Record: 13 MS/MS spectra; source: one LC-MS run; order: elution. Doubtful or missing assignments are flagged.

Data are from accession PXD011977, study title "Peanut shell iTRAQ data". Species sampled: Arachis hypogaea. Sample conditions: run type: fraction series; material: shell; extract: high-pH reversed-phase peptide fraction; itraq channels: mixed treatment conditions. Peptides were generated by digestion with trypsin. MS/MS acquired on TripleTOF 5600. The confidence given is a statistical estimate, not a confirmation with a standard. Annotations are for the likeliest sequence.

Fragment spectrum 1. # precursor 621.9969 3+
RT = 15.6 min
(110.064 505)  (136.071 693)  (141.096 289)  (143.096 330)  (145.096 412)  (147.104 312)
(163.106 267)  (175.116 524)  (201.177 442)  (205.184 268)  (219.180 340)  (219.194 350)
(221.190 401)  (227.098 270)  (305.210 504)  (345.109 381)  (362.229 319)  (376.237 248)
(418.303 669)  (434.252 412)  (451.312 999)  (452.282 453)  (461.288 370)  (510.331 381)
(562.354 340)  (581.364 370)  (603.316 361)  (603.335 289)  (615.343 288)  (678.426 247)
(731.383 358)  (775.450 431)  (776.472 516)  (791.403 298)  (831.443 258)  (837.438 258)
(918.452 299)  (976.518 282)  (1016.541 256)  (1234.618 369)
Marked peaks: 175.12 [y1] | 305.21 [intact tag] | 418.30 [b1] | 603.32 [y6] | 731.38 [y7] | 791.40 [b4]
Top candidate: [+304.2054]-LN[+0.9840]EEVGSVQAAASQR, probability 50% or anything else, probability 50%

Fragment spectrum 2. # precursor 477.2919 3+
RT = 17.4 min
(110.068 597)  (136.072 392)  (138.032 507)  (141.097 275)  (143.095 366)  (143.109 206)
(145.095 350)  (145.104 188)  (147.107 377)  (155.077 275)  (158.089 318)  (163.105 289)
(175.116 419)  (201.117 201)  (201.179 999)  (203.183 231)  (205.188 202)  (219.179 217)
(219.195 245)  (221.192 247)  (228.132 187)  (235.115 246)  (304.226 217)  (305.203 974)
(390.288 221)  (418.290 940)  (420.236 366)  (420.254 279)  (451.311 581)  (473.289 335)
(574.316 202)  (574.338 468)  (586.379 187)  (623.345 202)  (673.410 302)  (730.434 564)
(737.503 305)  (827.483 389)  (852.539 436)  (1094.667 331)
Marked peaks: 175.12 [y1] | 418.29 [b1] | 574.34 [y5] | 673.41 [y6] | 730.43 [y7] | 827.48 [y8]
Top candidate: [+304.2054]-LPSPGVASQLR isolated at M+1, probability 99%
Monoisotopic mass: 1427.8403 Da
Cleavages seen: 6 of 10

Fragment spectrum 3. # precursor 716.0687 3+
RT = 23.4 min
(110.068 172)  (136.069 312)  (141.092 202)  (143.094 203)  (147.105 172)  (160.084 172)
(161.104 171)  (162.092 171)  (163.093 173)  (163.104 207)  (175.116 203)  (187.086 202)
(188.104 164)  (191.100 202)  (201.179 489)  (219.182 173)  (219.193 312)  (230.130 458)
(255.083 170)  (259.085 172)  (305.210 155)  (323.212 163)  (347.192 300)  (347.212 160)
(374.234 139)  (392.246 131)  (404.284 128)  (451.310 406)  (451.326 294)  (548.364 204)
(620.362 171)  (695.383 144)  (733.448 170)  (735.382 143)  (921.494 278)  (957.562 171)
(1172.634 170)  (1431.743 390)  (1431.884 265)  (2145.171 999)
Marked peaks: 305.21 [intact tag] | 392.25 [b1] | 451.33 [y1] | 620.36 [b3] | 733.45 [b4] | 2145.17 [p]
Top candidate: [+304.2054]-SVELAEFDEVDRK[+304.2054] isolated at M+1, probability 45% or anything else, probability 55%

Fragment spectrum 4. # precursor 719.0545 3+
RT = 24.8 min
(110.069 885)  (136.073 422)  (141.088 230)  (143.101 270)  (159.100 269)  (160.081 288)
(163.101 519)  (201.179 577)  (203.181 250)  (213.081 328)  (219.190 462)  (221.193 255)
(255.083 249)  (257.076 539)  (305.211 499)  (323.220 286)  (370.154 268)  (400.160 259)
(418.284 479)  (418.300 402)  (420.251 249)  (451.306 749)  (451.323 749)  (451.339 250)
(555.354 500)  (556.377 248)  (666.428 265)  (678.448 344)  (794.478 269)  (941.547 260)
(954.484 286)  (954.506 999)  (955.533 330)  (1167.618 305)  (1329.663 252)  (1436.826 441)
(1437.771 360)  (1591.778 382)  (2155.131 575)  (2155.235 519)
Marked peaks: 110.07 [imm(H)] | 136.07 [imm(Y)] | 418.30 [b1] | 420.25 [b4^2+] | 451.32 [y1] | 555.35 [b2] | 678.45 [y3] | 954.51 [b5] | 1329.66 [b8]
Top candidate: [+304.2054]-LHHFDPDYFNIK[+304.2054] isolated at M+1, probability 98%
Monoisotopic mass: 2153.1519 Da
Cleavages seen: 7 of 11

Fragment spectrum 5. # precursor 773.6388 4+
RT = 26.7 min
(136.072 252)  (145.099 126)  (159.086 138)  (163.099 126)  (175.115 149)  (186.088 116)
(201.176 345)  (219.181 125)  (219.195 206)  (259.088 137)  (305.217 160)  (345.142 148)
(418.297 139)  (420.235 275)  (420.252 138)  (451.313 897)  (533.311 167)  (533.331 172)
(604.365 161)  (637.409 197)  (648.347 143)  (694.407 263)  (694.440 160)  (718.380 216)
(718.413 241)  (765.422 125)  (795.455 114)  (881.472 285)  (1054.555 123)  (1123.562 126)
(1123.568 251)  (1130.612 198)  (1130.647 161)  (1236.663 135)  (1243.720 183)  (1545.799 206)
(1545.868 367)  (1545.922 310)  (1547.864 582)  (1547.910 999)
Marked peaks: 345.14 [internal TQD] | 420.24 [b1] | 451.31 [y1] | 533.33 [b2] | 604.37 [b3] | 637.41 [y2] | 694.41 [y3] | 718.41 [b4] | 795.46 [y4] | 881.47 [b5] | 1123.57 [b7] | 1236.66 [b8]
Top candidate: [+304.2054]-DIANYNQLETQDEAQEETGWK[+304.2054] isolated at M+1, probability 90%
Monoisotopic mass: 3089.5039 Da
Cleavages seen: 11 of 20

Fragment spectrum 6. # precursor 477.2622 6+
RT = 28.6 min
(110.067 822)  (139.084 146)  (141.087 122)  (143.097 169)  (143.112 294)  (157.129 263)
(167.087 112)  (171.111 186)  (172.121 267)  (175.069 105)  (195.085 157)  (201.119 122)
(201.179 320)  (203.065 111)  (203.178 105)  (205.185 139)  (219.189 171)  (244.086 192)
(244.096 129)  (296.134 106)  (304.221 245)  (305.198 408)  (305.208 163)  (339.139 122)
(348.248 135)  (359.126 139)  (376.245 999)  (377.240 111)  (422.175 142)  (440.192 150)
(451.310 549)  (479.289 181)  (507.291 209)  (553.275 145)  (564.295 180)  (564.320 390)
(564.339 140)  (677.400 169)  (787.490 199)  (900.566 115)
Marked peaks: no assignments
Top candidate: none found

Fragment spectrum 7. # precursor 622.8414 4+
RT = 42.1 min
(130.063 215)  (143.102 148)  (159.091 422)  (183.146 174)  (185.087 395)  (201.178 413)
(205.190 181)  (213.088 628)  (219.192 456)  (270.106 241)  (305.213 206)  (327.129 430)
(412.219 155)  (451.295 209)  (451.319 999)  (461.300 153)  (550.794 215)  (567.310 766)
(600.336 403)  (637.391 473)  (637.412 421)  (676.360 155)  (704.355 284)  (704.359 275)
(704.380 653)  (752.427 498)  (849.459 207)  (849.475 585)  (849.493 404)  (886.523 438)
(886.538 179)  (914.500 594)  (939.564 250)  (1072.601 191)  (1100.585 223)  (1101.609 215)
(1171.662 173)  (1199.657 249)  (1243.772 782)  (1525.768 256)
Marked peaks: 159.09 [imm(W)] | 213.09 [internal PD] | 270.11 [internal PDG] | 305.21 [intact tag] | 327.13 [internal PDGG] | 451.32 [y1] | 550.79 [b6^2+] | 567.31 [b2] | 600.34 [b7^2+] | 637.39 [y2] | 676.36 [a3] | 704.36 [b3] | 752.43 [y3] | 849.48 [y4] | 914.50 [b5] | 1100.59 [b6] | 1171.66 [a7] | 1199.66 [b7] | 1525.77 [b11]
Top candidate: [+304.2054]-FDHPIWVPDGGIPDWK[+304.2054] isolated at M+1, probability 99%
Monoisotopic mass: 2486.3208 Da
Cleavages seen: 10 of 15

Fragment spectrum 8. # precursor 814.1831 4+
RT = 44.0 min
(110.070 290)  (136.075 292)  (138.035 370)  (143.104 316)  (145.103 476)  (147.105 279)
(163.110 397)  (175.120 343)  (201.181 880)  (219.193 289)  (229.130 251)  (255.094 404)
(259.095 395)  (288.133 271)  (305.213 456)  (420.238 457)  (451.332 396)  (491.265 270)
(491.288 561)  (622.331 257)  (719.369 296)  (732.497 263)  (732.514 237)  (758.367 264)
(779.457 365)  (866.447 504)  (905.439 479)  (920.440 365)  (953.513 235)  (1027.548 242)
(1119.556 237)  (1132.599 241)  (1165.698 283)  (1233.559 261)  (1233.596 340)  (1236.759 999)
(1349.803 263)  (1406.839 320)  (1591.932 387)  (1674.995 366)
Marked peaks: 136.08 [imm(Y)] | 175.12 [y1] | 305.21 [intact tag] | 491.29 [b3^2+] | 1165.70 [b5] | 1233.56 [y10] | 1236.76 [b6] | 1349.80 [b7] | 1406.84 [b8] | 1591.93 [b10] | 1675.00 [b11-H2O]
Top candidate: [+304.2054]-K[+304.2054]DEIAALGGQTATGVNN[+0.9840]VFSAFYDR, probability 30% or [+304.2054]-K[+304.2054]DEIAALGGQTATGVN[+0.9840]NVFSAFYDR, probability 25% or anything else, probability 45%
The doubt is over which residue is modified.

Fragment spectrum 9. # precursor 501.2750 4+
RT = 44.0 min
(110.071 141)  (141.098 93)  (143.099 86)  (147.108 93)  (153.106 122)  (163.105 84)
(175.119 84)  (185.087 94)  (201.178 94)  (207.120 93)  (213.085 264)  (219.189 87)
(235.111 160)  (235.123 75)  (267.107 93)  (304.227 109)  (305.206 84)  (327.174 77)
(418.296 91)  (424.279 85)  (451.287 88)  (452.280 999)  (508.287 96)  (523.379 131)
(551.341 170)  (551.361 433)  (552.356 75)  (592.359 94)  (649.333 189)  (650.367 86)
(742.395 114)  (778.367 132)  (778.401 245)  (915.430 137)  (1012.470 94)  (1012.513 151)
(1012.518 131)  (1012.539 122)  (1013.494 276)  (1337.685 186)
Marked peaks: 110.07 [imm(H)] | 175.12 [y1] | 424.28 [a1] | 452.28 [b1] | 551.34 [b2] | 649.33 [y5] | 778.37 [y6] | 915.43 [y7] | 1012.47 [y8]
Top candidate: [+304.2054]-FVLPDLPHELEMTR isolated at M+1, probability 99%
Monoisotopic mass: 2000.0708 Da
Cleavages seen: 7 of 13

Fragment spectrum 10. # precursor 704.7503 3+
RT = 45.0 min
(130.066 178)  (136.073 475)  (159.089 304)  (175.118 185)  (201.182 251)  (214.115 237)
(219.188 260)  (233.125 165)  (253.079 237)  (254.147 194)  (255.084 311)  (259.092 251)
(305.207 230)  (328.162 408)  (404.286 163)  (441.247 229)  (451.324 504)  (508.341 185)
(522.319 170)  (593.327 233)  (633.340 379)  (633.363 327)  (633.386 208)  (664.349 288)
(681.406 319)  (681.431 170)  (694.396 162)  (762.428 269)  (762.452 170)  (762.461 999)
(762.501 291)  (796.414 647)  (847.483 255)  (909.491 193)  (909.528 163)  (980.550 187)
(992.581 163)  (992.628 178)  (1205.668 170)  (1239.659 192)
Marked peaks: 214.12 [b2] | 328.16 [b3] | 441.25 [b4] | 451.32 [y1] | 681.41 [y3] | 694.40 [b7] | 992.58 [y6]
Top candidate: NVNLPGVVVDLPTLTEK[+304.2054], probability 85% or anything else, probability 15%
Monoisotopic mass: 2111.2145 Da
Cleavages seen: 7 of 16

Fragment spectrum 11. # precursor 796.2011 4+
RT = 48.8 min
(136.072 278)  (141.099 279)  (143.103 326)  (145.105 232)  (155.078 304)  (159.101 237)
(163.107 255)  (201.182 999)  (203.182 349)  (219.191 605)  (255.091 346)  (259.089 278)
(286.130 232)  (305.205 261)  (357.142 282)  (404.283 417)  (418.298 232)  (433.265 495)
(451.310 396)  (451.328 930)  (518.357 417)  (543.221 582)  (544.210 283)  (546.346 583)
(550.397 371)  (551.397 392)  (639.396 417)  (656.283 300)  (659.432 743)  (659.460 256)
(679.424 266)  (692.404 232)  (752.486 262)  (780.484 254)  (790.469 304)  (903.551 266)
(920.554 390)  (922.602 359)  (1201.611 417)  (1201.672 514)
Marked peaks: 433.27 [b2] | 451.31 [y1] | 518.36 [a3] | 546.35 [b3] | 639.40 [y3] | 659.43 [b4] | 752.49 [y4] | 1201.61 [b10]
Top candidate: [+304.2054]-GAILPGSDADIIILNPNSSFEISTK[+304.2054] isolated at M+1, probability 65% or [+304.2054]-GAILPGSDADIIILN[+0.9840]PNSSFEISTK[+304.2054], probability 10% or [+304.2054]-GAILPGSDADIIILNPN[+0.9840]SSFEISTK[+304.2054], probability 10%
Deamidation and a 13C precursor both add about 1 Da.

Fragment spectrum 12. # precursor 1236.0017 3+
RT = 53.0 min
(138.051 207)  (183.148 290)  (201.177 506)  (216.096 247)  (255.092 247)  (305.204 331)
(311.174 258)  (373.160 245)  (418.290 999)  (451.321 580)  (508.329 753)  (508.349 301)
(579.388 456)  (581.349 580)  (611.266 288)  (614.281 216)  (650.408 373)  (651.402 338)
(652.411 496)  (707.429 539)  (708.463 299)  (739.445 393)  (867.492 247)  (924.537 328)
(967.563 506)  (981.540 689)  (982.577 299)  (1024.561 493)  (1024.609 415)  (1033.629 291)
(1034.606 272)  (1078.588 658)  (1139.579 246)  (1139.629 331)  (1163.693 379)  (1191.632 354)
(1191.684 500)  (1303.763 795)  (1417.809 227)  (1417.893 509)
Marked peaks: 216.10 [internal SQ] | 418.29 [b1] | 451.32 [y1] | 508.35 [y2] | 581.35 [b2] | 650.41 [y4] | 707.43 [y5] | 867.49 [b5] | 967.56 [y7] | 981.54 [b7] | 1024.56 [y8] | 1078.59 [b8] | 1139.58 [y9] | 1191.68 [b9] | 1417.81 [b11]
Top candidate: [+304.2054]-LYASQGGPIILSQIENEYGNIDGPYGAAGK[+304.2054] isolated at M+2, probability 70% or [+304.2054]-LYASQGGPIILSQIEN[+0.9840]EYGNIDGPYGAAGK[+304.2054] isolated at M+1, probability 10% or [+304.2054]-LYASQGGPIILSQIENEYGN[+0.9840]IDGPYGAAGK[+304.2054] isolated at M+1, probability 10% or anything else, probability 10%
Deamidation and a 13C precursor both add about 1 Da.

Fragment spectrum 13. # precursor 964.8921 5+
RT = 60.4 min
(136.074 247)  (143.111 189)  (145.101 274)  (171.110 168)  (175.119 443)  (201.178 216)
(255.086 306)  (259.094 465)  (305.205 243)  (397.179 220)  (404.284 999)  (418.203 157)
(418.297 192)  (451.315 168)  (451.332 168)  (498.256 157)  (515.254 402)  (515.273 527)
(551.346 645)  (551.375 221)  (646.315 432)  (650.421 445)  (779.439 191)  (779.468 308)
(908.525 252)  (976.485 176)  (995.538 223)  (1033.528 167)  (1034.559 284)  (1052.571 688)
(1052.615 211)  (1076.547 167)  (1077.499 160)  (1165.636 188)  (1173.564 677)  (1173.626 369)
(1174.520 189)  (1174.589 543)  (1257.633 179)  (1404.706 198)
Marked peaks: 175.12 [y1] | 259.09 [internal EE] | 404.28 [b1] | 418.20 [y4] | 515.25 [y5] | 551.35 [b2] | 650.42 [b3] | 779.47 [b4] | 995.54 [b6] | 1034.56 [b7-H2O] | 1052.57 [b7] | 1165.64 [b8] | 1173.56 [y11]
Top candidate: [+304.2054]-VFVEESGISDSLSAEQFLVEREEMLQELFPTSELMPGADR isolated at M+1, probability 80% or anything else, probability 20%